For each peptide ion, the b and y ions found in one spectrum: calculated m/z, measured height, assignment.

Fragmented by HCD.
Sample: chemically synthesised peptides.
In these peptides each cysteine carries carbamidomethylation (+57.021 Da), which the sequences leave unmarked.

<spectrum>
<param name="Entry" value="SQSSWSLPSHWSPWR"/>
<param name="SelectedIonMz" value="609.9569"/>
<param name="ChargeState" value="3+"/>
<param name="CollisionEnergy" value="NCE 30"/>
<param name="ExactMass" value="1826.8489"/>
<m_z>175.1190 216.0979 303.1299 361.1983 434.7143 458.2510 478.2303 526.7567 545.2831 583.2987 626.8147 719.8544 731.3624 763.3704 806.8864 868.4213 955.4533 1052.5061 1165.5901 1252.6222</m_z>
<abundance>100 660 100 80 120 140 50 720 210 160 310 280 310 280 670 80 90 1000 70 80</abundance>
<assignment>"y1" "b2" "b3" "y2" "y6++" "y3" "y7++" "y8++" "y4" "y9++" "y10++" "y11++" "y5" "y12++" "y13++" "y6" "y7" "y8" "y9" "y10"</assignment>
</spectrum>

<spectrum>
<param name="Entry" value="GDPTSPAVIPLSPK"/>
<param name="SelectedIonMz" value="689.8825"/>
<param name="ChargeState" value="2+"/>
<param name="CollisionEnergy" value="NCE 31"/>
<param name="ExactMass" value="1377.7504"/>
<m_z>173.0557 244.1656 270.1085 331.1976 371.1561 458.1881 461.2920 504.8080 541.3344 603.8583 654.4185 725.3464 753.4869 824.5240 838.4305 921.5768 1008.6088 1109.6565 1206.7092</m_z>
<abundance>20 110 30 70 40 200 130 70 590 160 150 20 120 90 30 1000 300 100 20</abundance>
<assignment>"b2" "y2" "b3" "y3" "b4" "b5" "y9++" "y10++" "y5" "y12++" "y6" "b8" "y7" "y8" "b9" "y9" "y10" "y11" "y12"</assignment>
</spectrum>

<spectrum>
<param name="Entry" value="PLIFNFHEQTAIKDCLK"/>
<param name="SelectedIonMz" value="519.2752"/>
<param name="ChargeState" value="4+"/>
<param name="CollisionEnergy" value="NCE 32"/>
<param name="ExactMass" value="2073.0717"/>
<m_z>147.1128 211.1441 260.1969 324.2282 332.1783 420.2275 448.2310 474.7628 497.2538 535.2545 563.7877 584.2909 585.3395 603.3134 614.3115 621.9856 659.6802 663.3494 671.8428 745.3770 776.4335 802.3985 875.9327 932.4747 948.5182 1076.5769 1205.6195</m_z>
<abundance>277 590 48 60 48 181 60 48 60 518 133 301 72 181 157 361 72 506 422 325 181 482 1000 133 133 72 48</abundance>
<assignment>"y1" "b2" "y2" "b3" "y5++" "y3" "y11+++" "y8++" "y12+++" "y4" "b9++" "y14+++" "b5" "y10++" "b10++" "y15+++" "y16+++" "y5" "y11++" "y12++" "y6" "y13++" "y14++" "y15++" "y8" "y9" "y10"</assignment>
</spectrum>

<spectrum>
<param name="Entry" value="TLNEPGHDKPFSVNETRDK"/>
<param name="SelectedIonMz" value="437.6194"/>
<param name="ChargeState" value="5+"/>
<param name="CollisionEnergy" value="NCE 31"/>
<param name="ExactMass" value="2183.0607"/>
<m_z>147.1128 215.1390 260.1479 375.1825 381.6907 398.2034 418.2408 431.2249 458.2245 474.7409 479.2440 519.2885 524.9304 543.9375 548.2751 576.2885 596.8015 612.2988 648.3311 657.3170 660.8489 718.3624 762.3741 815.4026 861.4424 863.9290 948.4745 1095.5430 1192.5957</m_z>
<abundance>643 428 202 60 179 179 95 238 60 250 48 512 274 298 155 952 619 119 667 71 95 214 1000 131 167 83 333 71 107</abundance>
<assignment>"y1" "b2" "y4++" "b7++" "y6++" "y10+++" "y3" "y7++" "b4" "y8++" "y12+++" "y4" "y13+++" "y14+++" "y9++" "y15+++" "y10++" "b6" "y5" "y17+++" "y11++" "y12++" "y6" "y14++" "y7" "y15++" "y8" "y9" "y10"</assignment>
</spectrum>

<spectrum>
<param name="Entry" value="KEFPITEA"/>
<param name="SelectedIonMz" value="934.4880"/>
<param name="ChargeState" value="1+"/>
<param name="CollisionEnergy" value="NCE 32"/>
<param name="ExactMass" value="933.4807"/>
<m_z>219.0975 258.1448 320.1452 405.2133 433.2293 502.2660 530.2820 615.3501 677.3505 716.3978 845.4404</m_z>
<abundance>40 110 430 430 30 100 1000 310 420 180 190</abundance>
<assignment>"y2" "b2" "y3" "b3" "y4" "b4" "y5" "b5" "y6" "b6" "b7"</assignment>
</spectrum>

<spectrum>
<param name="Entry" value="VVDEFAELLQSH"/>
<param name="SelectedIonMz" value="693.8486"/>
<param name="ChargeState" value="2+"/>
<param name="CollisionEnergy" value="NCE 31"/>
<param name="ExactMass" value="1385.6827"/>
<m_z>156.0768 199.1441 243.1088 314.1711 371.1674 443.2137 472.7455 484.2514 590.2820 597.3355 661.3192 726.3781 790.3618 797.4152 903.4458 944.4836 1073.5262 1188.5531 1287.6216</m_z>
<abundance>330 900 520 740 540 320 30 630 100 500 50 480 70 860 30 560 200 1000 70</abundance>
<assignment>"y1" "b2" "y2" "b3" "y3" "b4" "y8++" "y4" "b5" "y5" "b6" "y6" "b7" "y7" "b8" "y8" "y9" "y10" "y11"</assignment>
</spectrum>

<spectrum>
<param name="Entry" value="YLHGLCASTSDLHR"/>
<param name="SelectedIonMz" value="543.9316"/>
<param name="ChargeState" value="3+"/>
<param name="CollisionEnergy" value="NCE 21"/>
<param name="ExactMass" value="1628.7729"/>
<m_z>175.1190 213.1346 277.1547 312.1779 314.1641 364.6879 372.6785 408.1971 414.2136 425.2619 443.7225 451.7131 523.7378 540.2889 603.2664 608.7906 627.3209 677.3201 728.3686 744.3497 815.3868 902.4189</m_z>
<abundance>159 72 188 130 217 188 72 377 261 174 72 145 43 261 72 551 449 1000 377 43 391 72</abundance>
<assignment>"y1" "y3++" "b2" "y2" "y5++" "y6++" "b6++" "b7++" "b3" "y3" "y8++" "b8++" "y9++" "y4" "b11++" "y11++" "y5" "y12++" "y6" "b6" "b7" "b8"</assignment>
</spectrum>

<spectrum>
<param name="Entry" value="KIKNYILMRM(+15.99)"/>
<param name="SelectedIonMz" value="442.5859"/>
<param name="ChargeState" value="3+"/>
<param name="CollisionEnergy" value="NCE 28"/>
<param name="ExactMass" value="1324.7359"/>
<m_z>166.0532 242.1863 283.6431 322.1544 324.1974 370.2813 380.7394 453.1948 484.3242 542.7857 566.2789 580.8522 599.3278 647.3875 679.3630 760.4716 842.4263 956.4692</m_z>
<abundance>20 30 70 40 60 20 110 330 10 40 1000 10 50 120 80 60 20 20</abundance>
<assignment>"y1" "b2" "y4++" "y2" "b5++" "b3" "b6++" "y3" "b4" "y8++" "y4" "b9++" "y9++" "b5" "y5" "b6" "y6" "y7"</assignment>
</spectrum>

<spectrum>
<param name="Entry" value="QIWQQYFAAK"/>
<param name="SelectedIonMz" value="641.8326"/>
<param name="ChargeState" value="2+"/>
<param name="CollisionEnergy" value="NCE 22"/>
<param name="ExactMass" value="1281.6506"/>
<m_z>147.1128 218.1499 242.1499 289.1870 428.2292 436.2554 521.2612 556.2878 577.8033 599.3188 684.3464 727.3774 847.4097 855.4359 994.4781 1041.5153 1065.5153 1136.5524 1154.5994</m_z>
<abundance>260 310 780 400 380 360 1000 80 50 450 30 520 20 400 20 910 20 20 30</abundance>
<assignment>"y1" "y2" "b2" "y3" "b3" "y4" "y8++" "b4" "y9++" "y5" "b5" "y6" "b6" "y7" "b7" "y8" "b8" "b9" "y9"</assignment>
</spectrum>

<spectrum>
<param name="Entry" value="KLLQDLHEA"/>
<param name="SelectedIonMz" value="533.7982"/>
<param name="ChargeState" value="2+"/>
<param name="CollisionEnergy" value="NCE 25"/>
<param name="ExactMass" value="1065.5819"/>
<m_z>219.0975 242.1863 355.2704 356.1565 413.2087 424.7531 469.2405 469.7507 483.3289 489.2744 584.2675 598.3559 711.4399 712.3260 825.4101 848.4988 938.4942</m_z>
<abundance>80 90 60 160 10 460 270 10 20 1000 100 290 140 120 380 250 260</abundance>
<assignment>"y2" "b2" "b3" "y3" "y7++" "b7++" "y4" "y8++" "b4" "b8++" "y5" "b5" "b6" "y6" "y7" "b7" "y8"</assignment>
</spectrum>

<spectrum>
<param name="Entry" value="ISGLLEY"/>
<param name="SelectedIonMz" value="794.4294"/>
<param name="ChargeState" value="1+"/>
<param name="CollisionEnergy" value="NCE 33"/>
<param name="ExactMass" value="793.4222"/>
<m_z>182.0812 201.1234 258.1448 311.1237 371.2289 424.2078 484.3130 613.3555</m_z>
<abundance>50 110 1000 70 850 60 90 50</abundance>
<assignment>"y1" "b2" "b3" "y2" "b4" "y3" "b5" "b6"</assignment>
</spectrum>

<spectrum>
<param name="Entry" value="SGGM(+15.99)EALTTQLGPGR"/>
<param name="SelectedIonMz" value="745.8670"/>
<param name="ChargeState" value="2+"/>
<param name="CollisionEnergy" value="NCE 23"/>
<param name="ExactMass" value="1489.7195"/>
<m_z>175.1190 202.0822 329.1932 349.1176 386.2146 478.1602 499.2987 549.1973 627.3573 645.3295 662.2814 673.8403 702.3510 728.4050 763.3291 829.4526 864.3768 942.5367 992.4354 1013.5738 1105.5194 1142.6165 1162.5409</m_z>
<abundance>60 50 350 220 820 200 300 340 240 70 330 110 30 530 130 1000 60 670 100 430 220 240 110</abundance>
<assignment>"y1" "b3" "y3" "b4" "y4" "b5" "y5" "b6" "y6" "y12++" "b7" "y13++" "y14++" "y7" "b8" "y8" "b9" "y9" "b10" "y10" "b11" "y11" "b12"</assignment>
</spectrum>

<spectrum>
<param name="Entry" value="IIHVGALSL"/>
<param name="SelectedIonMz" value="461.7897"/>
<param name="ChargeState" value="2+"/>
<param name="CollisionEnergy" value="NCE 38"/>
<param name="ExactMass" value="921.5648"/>
<m_z>110.0706 132.1019 219.1339 227.1754 364.2343 463.3027 520.3242 591.3613 704.4454</m_z>
<abundance>430 870 680 20 1000 140 190 380 50</abundance>
<assignment>"imm H" "y1" "y2" "b2" "b3" "b4" "b5" "b6" "b7"</assignment>
</spectrum>